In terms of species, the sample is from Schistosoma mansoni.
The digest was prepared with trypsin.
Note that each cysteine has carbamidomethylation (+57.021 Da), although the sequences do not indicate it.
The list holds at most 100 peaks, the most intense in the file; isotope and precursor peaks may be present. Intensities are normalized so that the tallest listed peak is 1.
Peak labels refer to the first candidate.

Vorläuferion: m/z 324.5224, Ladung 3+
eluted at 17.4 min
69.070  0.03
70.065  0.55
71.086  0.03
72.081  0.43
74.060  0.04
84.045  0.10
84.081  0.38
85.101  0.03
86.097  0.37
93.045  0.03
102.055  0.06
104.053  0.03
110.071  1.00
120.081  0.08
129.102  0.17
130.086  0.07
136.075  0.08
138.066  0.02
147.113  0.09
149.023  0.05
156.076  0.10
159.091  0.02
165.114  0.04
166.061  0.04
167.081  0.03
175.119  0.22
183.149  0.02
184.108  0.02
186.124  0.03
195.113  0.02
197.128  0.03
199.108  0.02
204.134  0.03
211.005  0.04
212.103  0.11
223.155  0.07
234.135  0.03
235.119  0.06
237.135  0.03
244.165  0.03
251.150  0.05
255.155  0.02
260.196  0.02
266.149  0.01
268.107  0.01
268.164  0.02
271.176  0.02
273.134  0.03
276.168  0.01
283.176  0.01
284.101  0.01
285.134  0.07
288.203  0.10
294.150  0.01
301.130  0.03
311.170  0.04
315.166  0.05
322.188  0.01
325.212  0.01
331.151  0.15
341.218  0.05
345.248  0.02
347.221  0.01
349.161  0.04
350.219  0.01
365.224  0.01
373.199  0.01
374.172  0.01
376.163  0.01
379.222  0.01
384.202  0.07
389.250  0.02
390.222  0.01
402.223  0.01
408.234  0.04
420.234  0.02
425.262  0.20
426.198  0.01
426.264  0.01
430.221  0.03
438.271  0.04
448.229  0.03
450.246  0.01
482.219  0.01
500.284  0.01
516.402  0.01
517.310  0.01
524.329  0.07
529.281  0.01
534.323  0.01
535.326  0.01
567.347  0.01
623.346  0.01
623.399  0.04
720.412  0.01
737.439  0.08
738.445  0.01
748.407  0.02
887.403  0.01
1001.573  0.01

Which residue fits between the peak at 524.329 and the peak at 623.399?
The step is 99.070; valine (V) has residue mass 99.068 and matches it.

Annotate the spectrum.
175.119  y1 +R
288.203  y2 +L
425.262  y3 +H
524.329  y4 +V
623.399  y5 +V
737.439  y6 +N
235.119  b2 +HP
349.161  b3 +N
448.229  b4 +V
271.176  y2-17
408.234  y3-17
720.412  y6-17
331.151  b3-18
430.221  b4-18
390.222  b7-18^2+
420.234  a4
184.108  PN-28 internal
212.103  PN internal
223.155  HL-28 internal
237.135  VH internal
251.150  HL internal
311.170  PNV internal
350.219  VHL internal
450.246  NVVH internal
70.065  immonium P
72.081  immonium V
86.097  immonium L/I
110.071  immonium H
426.264  y3 isotope
738.445  y6 isotope

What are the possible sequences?
HPNVVHLR
Confidence: almost certain, 99%
Other candidates: none

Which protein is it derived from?
Serine/threonine kinase (A0A3Q0KJY5), residues 102 to 109.